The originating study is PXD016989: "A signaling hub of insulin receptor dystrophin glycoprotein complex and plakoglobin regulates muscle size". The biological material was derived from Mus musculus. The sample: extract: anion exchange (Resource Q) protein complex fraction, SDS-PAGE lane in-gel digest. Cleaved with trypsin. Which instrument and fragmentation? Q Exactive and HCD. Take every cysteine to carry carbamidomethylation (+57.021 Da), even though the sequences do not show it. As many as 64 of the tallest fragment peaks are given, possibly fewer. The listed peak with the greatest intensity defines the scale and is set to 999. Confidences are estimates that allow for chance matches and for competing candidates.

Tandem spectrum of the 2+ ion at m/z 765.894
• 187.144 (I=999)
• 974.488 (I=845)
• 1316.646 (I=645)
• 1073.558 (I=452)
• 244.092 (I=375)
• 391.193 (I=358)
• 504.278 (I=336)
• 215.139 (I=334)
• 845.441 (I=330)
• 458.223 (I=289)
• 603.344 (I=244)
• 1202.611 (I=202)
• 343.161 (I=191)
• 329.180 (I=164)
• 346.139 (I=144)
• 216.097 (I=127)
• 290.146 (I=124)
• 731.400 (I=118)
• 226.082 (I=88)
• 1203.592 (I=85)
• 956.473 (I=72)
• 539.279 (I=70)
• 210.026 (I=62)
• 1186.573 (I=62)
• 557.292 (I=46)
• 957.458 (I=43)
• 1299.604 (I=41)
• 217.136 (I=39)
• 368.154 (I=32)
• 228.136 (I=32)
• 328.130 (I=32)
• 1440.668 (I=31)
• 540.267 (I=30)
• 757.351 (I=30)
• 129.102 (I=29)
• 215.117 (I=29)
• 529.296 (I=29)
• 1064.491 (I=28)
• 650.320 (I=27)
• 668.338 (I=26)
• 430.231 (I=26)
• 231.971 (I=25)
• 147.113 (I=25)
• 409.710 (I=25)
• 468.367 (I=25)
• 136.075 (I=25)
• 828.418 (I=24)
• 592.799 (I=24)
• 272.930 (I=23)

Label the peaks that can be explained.
187.144 [a_2], 215.139 [b_2], 216.097 [internal-NE-28], 226.082 [internal-NE-18], 228.136 [internal-IN], 244.092 [internal-NE], 290.146 [y_2], 329.180 [b_3], 343.161 [internal-NEV], 391.193 [y_3], 430.231 [a_4], 458.223 [b_4], 504.278 [y_4], 529.296 [a_5], 539.279 [b_5-18], 540.267 [b_5-17], 557.292 [b_5], 592.799 [y_10-18^2], 603.344 [y_5], 731.400 [y_6], 828.418 [y_7-17], 845.441 [y_7], 956.473 [y_8-18], 957.458 [y_8-17], 974.488 [y_8], 1073.558 [y_9], 1202.611 [y_10], 1299.604 [y_11-17], 1316.646 [y_11]

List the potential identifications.
TINEVENQVLTRD, probability 99%

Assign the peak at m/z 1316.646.
The peak at m/z 1316.646 comes from y_11, that is, the last 11 residues (NEVENQVLTRD), charge 1+.